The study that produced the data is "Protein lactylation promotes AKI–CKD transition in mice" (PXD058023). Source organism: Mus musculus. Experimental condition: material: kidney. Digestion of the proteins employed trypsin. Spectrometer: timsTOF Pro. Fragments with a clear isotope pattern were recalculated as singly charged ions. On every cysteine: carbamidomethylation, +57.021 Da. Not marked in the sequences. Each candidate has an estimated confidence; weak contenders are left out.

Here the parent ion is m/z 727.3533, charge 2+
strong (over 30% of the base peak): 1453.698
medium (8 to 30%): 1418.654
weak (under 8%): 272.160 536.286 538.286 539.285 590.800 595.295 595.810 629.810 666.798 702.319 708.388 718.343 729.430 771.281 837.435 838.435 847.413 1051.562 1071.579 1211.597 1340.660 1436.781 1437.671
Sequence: NQCK(+86.04)EGLDIYK
Confidence: possible
Neutral mass: 1452.692 Da
Fragment matches:
- parent, 1453.698
- y8, 1051.562
- y6, 708.388
- y9, 1211.597
- y7, 837.435
- parent-H2O++, 718.343
- y4, 538.286